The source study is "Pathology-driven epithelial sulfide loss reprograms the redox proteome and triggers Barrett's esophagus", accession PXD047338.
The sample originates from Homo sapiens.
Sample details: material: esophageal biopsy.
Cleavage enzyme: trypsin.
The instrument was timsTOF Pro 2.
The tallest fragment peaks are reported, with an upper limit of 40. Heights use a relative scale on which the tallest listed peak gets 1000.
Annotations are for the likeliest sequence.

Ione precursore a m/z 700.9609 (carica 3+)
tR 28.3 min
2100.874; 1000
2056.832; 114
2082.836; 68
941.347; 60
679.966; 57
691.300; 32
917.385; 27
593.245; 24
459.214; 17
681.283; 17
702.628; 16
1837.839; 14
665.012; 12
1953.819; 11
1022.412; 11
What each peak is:
2100.874  parent
691.300  y6
917.385  y8
1953.819  y16
Likeliest peptide: M[+15.9949]DVTDKYKYPEGSDQER with an aluminium ion in place of three protons (+23.958 Da) (unlocalised) (prob. 40%)
Neutral mass: 2099.861 Da